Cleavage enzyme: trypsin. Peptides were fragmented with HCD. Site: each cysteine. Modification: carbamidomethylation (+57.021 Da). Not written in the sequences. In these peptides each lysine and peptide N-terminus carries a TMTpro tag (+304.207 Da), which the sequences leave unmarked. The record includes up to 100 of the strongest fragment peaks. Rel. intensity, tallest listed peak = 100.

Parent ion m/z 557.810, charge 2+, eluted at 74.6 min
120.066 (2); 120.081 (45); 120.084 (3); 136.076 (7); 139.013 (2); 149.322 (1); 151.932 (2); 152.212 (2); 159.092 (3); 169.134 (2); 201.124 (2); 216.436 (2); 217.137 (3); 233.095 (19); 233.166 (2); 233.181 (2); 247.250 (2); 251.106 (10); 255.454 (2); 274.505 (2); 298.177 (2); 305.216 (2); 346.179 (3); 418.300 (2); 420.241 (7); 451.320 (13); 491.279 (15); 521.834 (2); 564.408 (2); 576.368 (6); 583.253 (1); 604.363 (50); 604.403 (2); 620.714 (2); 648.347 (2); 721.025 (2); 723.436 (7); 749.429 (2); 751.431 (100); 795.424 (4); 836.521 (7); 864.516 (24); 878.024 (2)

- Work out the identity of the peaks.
  y1 +T = 120.066; y2 +M = 251.106; b1 +D = 420.241; b2 +A = 491.279; b3 +I = 604.363; b4 +F = 751.431; b5 +I = 864.516; y2-H2O = 233.095; y3-H2O = 346.179; a3 = 576.368; a4 = 723.436; a5 = 836.521; imm F = 120.081; cleaved tag = 305.216

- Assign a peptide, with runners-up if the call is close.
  {"DAIFIMT": 0.99}

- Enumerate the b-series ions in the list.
  b1, b2, b3, b4 and b5.

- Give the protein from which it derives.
  Mitochondrial disaggregase (Clpb, Q60649), residues 458 to 464.

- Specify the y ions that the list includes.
  y1 and y2.